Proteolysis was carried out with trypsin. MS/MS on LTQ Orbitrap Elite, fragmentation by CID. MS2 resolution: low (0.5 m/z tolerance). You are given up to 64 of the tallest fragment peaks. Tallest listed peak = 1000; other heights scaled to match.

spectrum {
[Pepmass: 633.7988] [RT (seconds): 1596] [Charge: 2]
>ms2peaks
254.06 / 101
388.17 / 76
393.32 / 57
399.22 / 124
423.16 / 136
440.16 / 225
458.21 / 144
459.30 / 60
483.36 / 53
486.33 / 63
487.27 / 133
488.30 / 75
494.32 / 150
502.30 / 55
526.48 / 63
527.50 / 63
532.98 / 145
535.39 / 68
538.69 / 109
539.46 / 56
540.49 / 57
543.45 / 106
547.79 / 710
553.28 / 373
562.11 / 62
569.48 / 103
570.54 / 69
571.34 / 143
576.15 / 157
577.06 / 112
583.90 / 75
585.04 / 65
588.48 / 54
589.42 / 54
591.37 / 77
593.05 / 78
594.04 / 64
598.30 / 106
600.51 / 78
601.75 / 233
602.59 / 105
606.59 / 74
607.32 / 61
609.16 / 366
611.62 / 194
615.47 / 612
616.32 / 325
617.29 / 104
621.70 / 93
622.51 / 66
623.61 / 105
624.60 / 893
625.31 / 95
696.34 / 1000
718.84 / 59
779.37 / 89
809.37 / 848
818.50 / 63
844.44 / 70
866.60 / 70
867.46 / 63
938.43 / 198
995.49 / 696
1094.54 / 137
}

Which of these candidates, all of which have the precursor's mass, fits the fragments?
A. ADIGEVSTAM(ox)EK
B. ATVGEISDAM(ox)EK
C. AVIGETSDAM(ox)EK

B, peptide ATVGEISDAM(ox)EK. Matched b and y ions by option: 7 for A, 13 for B and 8 for C.

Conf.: 0.99
Interpreted peaks:
- 254.06: b3-H2O
- 423.16: y3
- 440.16: b5-H2O
- 458.21: b5
- 459.30: b5 13C
- 494.32: y4
- 547.79: y10 2+
- 553.28: b6-H2O
- 571.34: b6
- 591.37: y5-H2O
- 598.30: y11 2+
- 609.16: y5
- 624.60: precursor-H2O 2+
- 696.34: y6
- 809.37: y7
- 844.44: b9
- 938.43: y8
- 995.49: y9
- 1094.54: y10